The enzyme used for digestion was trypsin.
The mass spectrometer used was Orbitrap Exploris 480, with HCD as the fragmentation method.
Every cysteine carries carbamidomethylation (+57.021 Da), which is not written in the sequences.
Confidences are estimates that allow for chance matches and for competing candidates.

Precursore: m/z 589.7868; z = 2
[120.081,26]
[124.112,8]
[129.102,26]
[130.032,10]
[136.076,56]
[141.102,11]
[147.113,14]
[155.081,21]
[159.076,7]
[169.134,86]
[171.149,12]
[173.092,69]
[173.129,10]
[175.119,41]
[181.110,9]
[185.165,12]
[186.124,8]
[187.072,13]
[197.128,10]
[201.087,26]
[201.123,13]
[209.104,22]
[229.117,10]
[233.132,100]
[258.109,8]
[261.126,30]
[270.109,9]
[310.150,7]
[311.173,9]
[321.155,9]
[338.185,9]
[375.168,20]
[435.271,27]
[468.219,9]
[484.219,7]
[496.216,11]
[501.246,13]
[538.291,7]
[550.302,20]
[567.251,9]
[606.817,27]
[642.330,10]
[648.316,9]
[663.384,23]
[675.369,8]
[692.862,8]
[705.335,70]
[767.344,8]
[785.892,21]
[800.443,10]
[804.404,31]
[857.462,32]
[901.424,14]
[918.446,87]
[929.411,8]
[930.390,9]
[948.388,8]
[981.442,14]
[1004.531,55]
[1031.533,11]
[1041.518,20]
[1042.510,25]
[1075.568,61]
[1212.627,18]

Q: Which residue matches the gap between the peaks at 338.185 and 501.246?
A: The distance between the peaks is 163.061, which fits the residue mass of tyrosine (Y), 163.063.

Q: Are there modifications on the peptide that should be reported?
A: Yes, this peptide has oxidation on M1.

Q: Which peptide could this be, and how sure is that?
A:
1. M(ox)INVGFYYR	near certain

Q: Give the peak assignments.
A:
m/z 120.081: F immonium
m/z 136.076: Y immonium
m/z 175.119: y1
m/z 197.128: b2-CH4SO
m/z 233.132: a2
m/z 261.126: b2
m/z 311.173: b3-CH4SO
m/z 321.155: y2-NH3
m/z 338.185: y2
m/z 375.168: b3
m/z 484.219: y3-NH3
m/z 501.246: y3
m/z 648.316: y4
m/z 705.335: y5
m/z 804.404: y6
m/z 901.424: y7-NH3
m/z 918.446: y7
m/z 1031.533: y8

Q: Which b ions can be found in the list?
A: b2 and b3.

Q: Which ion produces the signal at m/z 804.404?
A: mz=804.404; ion=y6; description=the last 6 residues (VGFYYR), charge 1+